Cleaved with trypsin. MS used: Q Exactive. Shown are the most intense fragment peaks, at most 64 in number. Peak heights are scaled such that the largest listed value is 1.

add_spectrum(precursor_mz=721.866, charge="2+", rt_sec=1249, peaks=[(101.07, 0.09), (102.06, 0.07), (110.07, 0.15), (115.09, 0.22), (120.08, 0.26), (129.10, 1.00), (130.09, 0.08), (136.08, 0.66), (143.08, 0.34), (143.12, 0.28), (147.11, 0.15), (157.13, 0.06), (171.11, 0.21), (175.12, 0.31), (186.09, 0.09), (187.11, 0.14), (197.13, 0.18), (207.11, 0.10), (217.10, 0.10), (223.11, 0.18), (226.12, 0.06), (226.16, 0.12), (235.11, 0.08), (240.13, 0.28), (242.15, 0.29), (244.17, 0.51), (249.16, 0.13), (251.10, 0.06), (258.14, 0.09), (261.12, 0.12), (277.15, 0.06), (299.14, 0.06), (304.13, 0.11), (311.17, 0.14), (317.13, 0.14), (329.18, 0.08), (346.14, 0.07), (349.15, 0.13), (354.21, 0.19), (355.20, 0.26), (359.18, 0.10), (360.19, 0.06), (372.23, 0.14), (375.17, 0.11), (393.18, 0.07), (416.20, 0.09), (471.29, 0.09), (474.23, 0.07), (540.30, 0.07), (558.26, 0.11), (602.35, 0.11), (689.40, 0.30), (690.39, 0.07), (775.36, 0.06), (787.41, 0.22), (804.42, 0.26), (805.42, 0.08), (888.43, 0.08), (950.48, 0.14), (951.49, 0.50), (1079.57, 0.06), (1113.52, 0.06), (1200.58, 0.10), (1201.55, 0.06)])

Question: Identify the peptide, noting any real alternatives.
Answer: FSEKFDSSVLQR - 90%

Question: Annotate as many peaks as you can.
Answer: 951.49 is y8; 175.12 is y1; 689.40 is y6; 120.08 is F immonium; 804.42 is y7; 207.11 is a2; 217.10 is b2-H2O; 101.07 is Q immonium; 235.11 is b2; 540.30 is y9^2; 346.14 is b3-H2O; 474.23 is b4-H2O; 102.06 is E immonium; 1079.57 is y9
Looks chimeric with: AAVSYYGQMVQPK, charge 2, m/z 721.36; its peaks: 143.08 is b2; 147.11 is y1; 242.15 is b3; 244.17 is y2; 329.18 is b4; 372.23 is y3; 471.29 is y4; 787.41 is y7; 950.48 is y8; 1200.58 is y10